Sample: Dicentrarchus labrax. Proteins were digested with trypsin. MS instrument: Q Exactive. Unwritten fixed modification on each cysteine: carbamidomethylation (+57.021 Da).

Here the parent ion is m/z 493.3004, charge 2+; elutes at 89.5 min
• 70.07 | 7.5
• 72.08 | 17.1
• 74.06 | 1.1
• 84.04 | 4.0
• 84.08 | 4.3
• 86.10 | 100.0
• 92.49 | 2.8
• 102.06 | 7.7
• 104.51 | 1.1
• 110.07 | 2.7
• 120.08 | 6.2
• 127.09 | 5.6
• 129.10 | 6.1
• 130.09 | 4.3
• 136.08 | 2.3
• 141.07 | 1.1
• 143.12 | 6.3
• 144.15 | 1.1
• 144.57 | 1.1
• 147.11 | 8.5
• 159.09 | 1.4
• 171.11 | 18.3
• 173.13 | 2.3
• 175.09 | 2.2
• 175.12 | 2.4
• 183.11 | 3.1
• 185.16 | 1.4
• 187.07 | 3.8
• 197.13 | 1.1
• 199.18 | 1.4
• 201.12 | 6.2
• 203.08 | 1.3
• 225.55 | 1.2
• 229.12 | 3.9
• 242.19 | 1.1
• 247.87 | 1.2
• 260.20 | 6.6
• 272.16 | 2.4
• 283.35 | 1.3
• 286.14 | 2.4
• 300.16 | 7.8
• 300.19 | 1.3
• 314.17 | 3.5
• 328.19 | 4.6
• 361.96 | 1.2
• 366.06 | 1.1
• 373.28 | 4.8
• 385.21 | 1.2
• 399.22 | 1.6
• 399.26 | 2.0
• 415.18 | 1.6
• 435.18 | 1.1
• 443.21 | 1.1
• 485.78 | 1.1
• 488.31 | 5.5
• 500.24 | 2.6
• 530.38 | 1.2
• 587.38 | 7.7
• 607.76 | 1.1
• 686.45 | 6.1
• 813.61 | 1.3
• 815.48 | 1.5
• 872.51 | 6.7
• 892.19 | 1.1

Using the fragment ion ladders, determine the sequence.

Precursor at m/z 493.3004 and 2+, hence neutral mass 984.586 Da.

The y-ion series, read from the C-terminus, with a start of 19.018 (water plus a proton):
y1 147.11: +128.09 = K
y2 260.20: +113.09 = L/I
y3 373.28: +113.08 = L/I
y4 488.31: +115.03 = D
y5 587.38: +99.07 = V
y6 686.45: +99.07 = V
y7 815.48: +129.03 = E
y8 872.51: +57.03 = G
Difference between MH+ and the last y ion: 113.08 = L/I

From the N-terminus, the b series, with one proton (1.007) as its origin:
b2 171.11: +170.10 = a gap (could be A + V, or G + L/I, in either order)
b3 300.16: +129.05 = E
b4 399.22: +99.06 = V

So the match is LGEVVDILK, and its mass works out to 984.586 Da. Telling L from I takes more than these masses.

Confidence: 99%
What each peak is:
| m/z | ion |
|---|---|
| 72.08 | imm(V) |
| 84.04 | imm(E-H2O) |
| 84.08 | imm(K-NH3) |
| 86.10 | imm(L/I) |
| 102.06 | imm(E) |
| 129.10 | y1-H2O |
| 130.09 | y1-NH3 |
| 143.12 | a2 |
| 147.11 | y1 |
| 171.11 | b2 |
| 187.07 | internal-GE |
| 201.12 | internal-EV-CO |
| 229.12 | internal-EV |
| 242.19 | y2-H2O |
| 260.20 | y2 |
| 272.16 | a3 |
| 286.14 | internal-GEV |
| 300.16 | b3 |
| 314.17 | internal-VVD |
| 328.19 | internal-EVV |
| 373.28 | y3 |
| 385.21 | internal-GEVV |
| 399.22 | b4 |
| 443.21 | internal-EVVD |
| 488.31 | y4 |
| 587.38 | y5 |
| 686.45 | y6 |
| 815.48 | y7 |
| 872.51 | y8 |